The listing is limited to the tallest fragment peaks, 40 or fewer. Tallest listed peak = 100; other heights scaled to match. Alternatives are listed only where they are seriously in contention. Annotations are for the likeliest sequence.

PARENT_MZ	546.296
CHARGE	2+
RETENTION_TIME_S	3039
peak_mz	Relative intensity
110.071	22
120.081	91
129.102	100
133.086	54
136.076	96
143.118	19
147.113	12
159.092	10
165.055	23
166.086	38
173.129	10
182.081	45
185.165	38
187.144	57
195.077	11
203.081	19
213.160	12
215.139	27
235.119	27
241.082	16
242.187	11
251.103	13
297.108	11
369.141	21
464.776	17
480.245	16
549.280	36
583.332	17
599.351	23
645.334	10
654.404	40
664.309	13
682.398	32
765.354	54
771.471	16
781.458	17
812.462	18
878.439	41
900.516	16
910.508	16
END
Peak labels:
y1 182.08
y2 297.11
b5 583.33
b6 682.40
b8 910.51
a6 654.40
imm(Y) 136.08
Sequence: GQRLQVLDY
Conf.: very strong
PTMs: none; Theoretical neutral mass: 1090.5771 Da; Explained intensity: 22%; Backbone bonds with an ion: 4 of 8; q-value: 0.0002; Source protein: Rho guanine nucleotide exchange factor 15 (ARHGEF15, O94989); Taxon: Homo sapiens; Order taken from the database: G1-Q5

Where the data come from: The sample material stems from Homo sapiens. The sample: material: lung tumor tissue; clinical group: non-small cell lung carcinoma; extract: MHC class I immunoprecipitation (W6/32), eluted peptides. No enzymatic digestion preceded the measurement of these peptides. The instrument was orbitrap.